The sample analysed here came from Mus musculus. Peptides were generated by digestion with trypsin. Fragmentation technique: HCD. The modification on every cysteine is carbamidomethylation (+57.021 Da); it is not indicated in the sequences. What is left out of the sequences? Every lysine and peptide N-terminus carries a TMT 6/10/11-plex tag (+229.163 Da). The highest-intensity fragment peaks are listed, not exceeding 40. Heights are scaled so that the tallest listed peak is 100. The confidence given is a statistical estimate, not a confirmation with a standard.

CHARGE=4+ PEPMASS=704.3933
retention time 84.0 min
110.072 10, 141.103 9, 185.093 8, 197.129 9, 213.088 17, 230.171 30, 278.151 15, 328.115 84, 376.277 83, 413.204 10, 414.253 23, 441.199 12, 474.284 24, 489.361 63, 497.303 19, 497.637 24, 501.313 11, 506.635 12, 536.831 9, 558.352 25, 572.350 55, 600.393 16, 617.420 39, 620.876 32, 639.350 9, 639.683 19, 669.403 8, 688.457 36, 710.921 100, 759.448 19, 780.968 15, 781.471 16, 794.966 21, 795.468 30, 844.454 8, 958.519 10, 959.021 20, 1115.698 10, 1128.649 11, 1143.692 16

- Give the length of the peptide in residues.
  The peptide is 19 residues long.

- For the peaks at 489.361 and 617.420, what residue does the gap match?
  The two peaks differ by 128.059; this matches glutamine (Q), residue mass 128.059.

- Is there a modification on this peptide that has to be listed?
  Yep: phosphorylation on T9.

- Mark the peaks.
  376.277 → y1 +K
489.361 → y2 +L
617.420 → y3 +Q
688.457 → y4 +A
1128.649 → y8
501.313 → b4++
536.831 → b5++ +A
1143.692 → b6 +A
572.350 → b6++
620.876 → b7++ +P
414.253 → b7+++
669.403 → b8++ +P
600.393 → y3-NH3
710.921 → b9-H3PO4++
759.448 → b10-H3PO4++
794.966 → b11-H3PO4++
958.519 → b14-H3PO4++
1115.698 → a6
185.093 → int PD-CO
213.088 → int PD
328.115 → int PDD
441.199 → int PDDL
230.171 → cleaved tag
795.468 → b11-H3PO4++ isotope
959.021 → b14-H3PO4++ isotope

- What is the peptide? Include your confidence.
  KREEAAPPT(ph)PAPDDLAQLK (0.99)

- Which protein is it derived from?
  Protein LYRIC (Mtdh, Q80WJ7), residues 88 to 106.

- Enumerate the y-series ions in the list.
  y1, y2, y3, y4 and y8.